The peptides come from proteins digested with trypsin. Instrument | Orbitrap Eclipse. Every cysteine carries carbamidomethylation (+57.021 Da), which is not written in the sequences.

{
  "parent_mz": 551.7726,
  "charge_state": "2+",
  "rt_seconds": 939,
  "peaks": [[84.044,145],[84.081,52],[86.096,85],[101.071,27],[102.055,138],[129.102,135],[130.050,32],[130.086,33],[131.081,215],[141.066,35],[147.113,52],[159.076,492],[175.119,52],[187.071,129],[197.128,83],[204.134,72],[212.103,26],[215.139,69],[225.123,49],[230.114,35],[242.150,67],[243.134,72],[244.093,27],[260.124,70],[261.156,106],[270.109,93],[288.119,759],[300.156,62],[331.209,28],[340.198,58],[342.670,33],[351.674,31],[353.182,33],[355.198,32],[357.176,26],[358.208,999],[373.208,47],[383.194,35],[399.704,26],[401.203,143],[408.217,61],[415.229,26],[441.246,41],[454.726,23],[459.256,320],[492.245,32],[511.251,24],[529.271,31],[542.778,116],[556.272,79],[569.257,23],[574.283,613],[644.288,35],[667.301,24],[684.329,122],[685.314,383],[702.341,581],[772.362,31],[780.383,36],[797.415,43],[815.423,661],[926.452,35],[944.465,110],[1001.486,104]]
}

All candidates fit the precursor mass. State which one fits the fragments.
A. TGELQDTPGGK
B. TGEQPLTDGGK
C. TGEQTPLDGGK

Choice A, TGELQDTPGGK.

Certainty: 0.99
Fragment matches: Imm-E-H2O = 84.044 | Imm-K-NH3 = 84.081 | Imm-L/I = 86.096 | Imm-Q = 101.071 | Imm-E = 102.055 | y1-H2O+ = 129.102 | y1-NH3+ = 130.086 | a2+ = 131.081 | b2-H2O+ = 141.066 | y1+ = 147.113 | b2+ = 159.076 | int GE = 187.071 | y2+ = 204.134 | int PGG = 212.103 | int EL-CO = 215.139 | int EL-H2O = 225.123 | int LQ = 242.150 | int EL = 243.134 | int QD = 244.093 | a3+ = 260.124 | y3+ = 261.156 | b3-H2O+ = 270.109 | b3+ = 288.119 | int GEL = 300.156 | y4-H2O+ = 340.198 | y7-H2O++ = 342.670 | y7++ = 351.674 | int LQD = 357.176 | y4+ = 358.208 | a4+ = 373.208 | b4-H2O+ = 383.194 | y8-NH3++ = 399.704 | b4+ = 401.203 | y8++ = 408.217 | y5-H2O+ = 441.246 | y5+ = 459.256 | y10-H2O++ = 492.245 | b5-H2O+ = 511.251 | y6-H2O+ = 556.272 | y6+ = 574.283 | b6+ = 644.288 | y7-H2O+ = 684.329 | y7-NH3+ = 685.314 | y7+ = 702.341 | y8-H2O+ = 797.415 | y8+ = 815.423 | y9-H2O+ = 926.452 | y9+ = 944.465 | y10+ = 1001.486